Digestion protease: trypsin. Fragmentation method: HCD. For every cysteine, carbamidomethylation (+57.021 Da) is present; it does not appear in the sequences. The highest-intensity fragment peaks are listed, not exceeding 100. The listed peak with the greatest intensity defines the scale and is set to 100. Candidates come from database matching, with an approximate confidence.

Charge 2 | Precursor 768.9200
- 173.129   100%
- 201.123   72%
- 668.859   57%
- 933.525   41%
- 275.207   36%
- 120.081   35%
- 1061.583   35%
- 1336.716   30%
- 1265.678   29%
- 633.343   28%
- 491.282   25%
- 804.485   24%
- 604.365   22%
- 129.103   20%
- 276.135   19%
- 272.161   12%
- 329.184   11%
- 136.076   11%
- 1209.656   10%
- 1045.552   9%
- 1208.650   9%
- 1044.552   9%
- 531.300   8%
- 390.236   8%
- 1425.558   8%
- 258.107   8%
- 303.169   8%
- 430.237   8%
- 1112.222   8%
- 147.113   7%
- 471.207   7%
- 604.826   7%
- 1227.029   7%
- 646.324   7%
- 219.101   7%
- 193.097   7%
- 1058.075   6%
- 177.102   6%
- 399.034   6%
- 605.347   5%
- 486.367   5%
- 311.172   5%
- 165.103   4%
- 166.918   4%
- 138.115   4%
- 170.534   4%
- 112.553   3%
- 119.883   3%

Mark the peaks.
[(147.11, "y_1"), (275.21, "y_2"), (390.24, "y_3"), (491.28, "y_4"), (604.37, "y_5"), (804.49, "y_7"), (933.53, "y_8"), (1061.58, "y_9"), (531.30, "y_9(2+)"), (1208.65, "y_10"), (604.83, "y_10(2+)"), (1265.68, "y_11"), (633.34, "y_11(2+)"), (1336.72, "y_12"), (668.86, "y_12(2+)"), (201.12, "b_2"), (272.16, "b_3"), (329.18, "b_4"), (129.10, "y_1-H2O"), (1044.55, "y_9-NH3"), (311.17, "b_4-H2O"), (173.13, "a_2"), (258.11, "internal-QE"), (276.14, "internal-FQ"), (120.08, "immonium F"), (1045.55, "y_9-NH3 M+1"), (1209.66, "y_10 M+1")]

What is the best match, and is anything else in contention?
SLAGFQESILTDKK, confident